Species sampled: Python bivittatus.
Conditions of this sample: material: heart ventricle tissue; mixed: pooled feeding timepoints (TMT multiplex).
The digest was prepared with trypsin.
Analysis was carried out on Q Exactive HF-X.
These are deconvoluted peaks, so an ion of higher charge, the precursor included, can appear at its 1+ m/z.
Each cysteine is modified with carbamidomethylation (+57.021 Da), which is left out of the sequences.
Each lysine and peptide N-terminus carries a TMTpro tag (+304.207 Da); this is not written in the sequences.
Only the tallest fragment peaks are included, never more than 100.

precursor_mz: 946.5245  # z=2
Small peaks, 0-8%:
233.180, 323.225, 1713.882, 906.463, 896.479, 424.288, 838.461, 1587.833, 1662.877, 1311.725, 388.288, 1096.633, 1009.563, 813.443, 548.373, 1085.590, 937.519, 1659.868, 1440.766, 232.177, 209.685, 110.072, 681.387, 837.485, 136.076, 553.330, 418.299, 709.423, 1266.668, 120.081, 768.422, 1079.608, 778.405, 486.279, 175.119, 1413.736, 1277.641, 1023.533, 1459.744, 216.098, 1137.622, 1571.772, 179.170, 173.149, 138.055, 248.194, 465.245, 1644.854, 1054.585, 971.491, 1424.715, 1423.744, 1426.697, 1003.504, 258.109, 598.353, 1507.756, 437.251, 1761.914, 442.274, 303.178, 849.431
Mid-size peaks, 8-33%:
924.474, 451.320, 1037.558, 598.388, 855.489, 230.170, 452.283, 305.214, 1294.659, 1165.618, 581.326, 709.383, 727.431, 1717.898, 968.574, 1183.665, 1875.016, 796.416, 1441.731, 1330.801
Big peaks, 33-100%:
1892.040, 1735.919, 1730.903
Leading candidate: FDQTQIQEFK
Estimated confidence: near certain
Formula: C74[13C]14H136N16[15N]4O25 | Theoretical neutral mass: 1891.0337 Da | Bonds covered: 7 of 9 | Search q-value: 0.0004 | Taxon: Python bivittatus | Residues whose order the peaks leave open: D2-T4
Assignments:
  451.320 y1 +K
  598.388 y2 +F
  727.431 y3 +E
  855.489 y4 +Q
  968.574 y5 +I
  1096.633 y6 +Q
  1440.766 y9 +DQT
  452.283 b1 +F
  796.416 b4 +DQT
  924.474 b5 +Q
  1037.558 b6 +I
  1165.618 b7 +Q
  1294.659 b8 +E
  1441.731 b9 +F
  709.423 y3-H2O
  837.485 y4-H2O
  838.461 y4-NH3
  1079.608 y6-NH3
  778.405 b4-H2O
  906.463 b5-H2O
  1277.641 b8-NH3
  1424.715 b9-NH3
  424.288 a1
  768.422 a4
  896.479 a5
  1009.563 a6
  1137.622 a7
  1266.668 a8
  1413.736 a9
  937.519 precursor-H2O++
  1892.040 precursor
  120.081 immonium F
  305.214 intact tag